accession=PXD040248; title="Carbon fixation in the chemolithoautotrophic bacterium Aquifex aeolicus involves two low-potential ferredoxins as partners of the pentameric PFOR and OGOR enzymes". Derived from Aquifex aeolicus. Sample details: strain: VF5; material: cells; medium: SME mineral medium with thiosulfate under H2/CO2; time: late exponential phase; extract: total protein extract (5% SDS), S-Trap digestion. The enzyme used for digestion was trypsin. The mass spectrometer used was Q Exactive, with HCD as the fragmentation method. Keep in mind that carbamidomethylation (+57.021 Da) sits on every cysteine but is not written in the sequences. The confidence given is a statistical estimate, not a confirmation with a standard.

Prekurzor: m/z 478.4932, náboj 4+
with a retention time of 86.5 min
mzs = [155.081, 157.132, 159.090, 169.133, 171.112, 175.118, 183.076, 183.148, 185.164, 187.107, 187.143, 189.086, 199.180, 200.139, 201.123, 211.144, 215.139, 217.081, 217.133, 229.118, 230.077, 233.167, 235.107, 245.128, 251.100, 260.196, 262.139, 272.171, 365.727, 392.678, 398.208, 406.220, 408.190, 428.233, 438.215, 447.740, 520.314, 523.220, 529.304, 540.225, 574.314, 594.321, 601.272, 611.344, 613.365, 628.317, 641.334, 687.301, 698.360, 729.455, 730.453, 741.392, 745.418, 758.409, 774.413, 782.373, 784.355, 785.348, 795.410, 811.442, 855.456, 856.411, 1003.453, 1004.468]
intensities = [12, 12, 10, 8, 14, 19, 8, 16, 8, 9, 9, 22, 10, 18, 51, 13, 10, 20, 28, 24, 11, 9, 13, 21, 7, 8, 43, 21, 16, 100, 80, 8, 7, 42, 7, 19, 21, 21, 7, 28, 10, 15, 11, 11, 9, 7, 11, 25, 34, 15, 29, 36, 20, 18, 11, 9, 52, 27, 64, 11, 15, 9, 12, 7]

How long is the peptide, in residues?
It has 17 residues.

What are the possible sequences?
AQTHYPSAFIPGSEHLR
Confidence in the match: confident

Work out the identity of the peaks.
398.208 (y7++), 795.410 (y7), 698.360 (y6), 785.348 (b7), 175.118 (y1), 1003.453 (b9), 641.334 (y5), 601.272 (b5), 856.411 (b8), 183.076 (b2-NH3), 438.215 (b4)

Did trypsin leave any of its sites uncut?
Missed sites: 0.

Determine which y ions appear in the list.
y1, y5, y6 and y7.